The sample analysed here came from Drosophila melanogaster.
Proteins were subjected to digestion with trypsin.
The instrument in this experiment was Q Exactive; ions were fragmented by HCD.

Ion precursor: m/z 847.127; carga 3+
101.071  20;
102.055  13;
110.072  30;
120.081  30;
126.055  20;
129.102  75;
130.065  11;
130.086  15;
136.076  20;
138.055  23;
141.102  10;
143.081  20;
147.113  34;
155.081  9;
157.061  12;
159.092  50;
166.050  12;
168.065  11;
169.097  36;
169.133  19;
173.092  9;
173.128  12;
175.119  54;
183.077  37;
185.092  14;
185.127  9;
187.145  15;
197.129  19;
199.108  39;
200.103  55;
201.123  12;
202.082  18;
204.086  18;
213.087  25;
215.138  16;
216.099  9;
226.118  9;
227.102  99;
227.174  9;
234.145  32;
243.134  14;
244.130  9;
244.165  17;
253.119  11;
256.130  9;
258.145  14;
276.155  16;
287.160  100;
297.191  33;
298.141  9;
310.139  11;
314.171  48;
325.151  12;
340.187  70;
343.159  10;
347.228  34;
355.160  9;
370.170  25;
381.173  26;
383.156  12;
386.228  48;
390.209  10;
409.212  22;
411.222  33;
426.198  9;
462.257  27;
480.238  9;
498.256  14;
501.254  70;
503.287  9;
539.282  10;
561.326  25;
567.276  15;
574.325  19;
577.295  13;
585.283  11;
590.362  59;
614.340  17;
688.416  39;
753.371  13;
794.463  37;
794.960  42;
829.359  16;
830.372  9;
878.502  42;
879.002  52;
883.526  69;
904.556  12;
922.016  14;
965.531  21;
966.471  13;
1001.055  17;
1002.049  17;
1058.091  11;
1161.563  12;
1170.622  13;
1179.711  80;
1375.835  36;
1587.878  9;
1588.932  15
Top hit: AQPELASSPAPDPVPAKPLVAQVEK
Certainty: almost certain, 99%
Modified residues: none; Calculated monoisotopic mass: 2538.3694 Da; Intensity explained: 45%; Precursor neutral mass: 2538.359 Da
Assigned peaks:
mz,ion
101.07,immonium Q
102.06,immonium E
129.10,y1-H2O
130.09,y1-NH3
147.11,y1
183.08,b2-NH3
200.10,b2
256.13,internal SPA
258.15,y2-H2O
276.16,y2
297.19,internal PAK
310.14,internal PDP
314.17,internal ELA
340.19,internal PEL
343.16,internal ASSP
355.16,internal QPE
411.22,internal PELA
426.20,b4
498.26,internal PELAS
503.29,y4
539.28,b5
574.33,y5
577.30,internal PAPDPV
585.28,internal PELASS
590.36,y11^2+
688.42,y13^2+
794.46,y15^2+
794.96,y15^2+ 13C
878.50,y17^2+
879.00,y17^2+ 13C
883.53,y8
922.02,y18^2+
965.53,y19^2+
1001.06,y20^2+
1170.62,y23^2+
1179.71,y11
1375.84,y13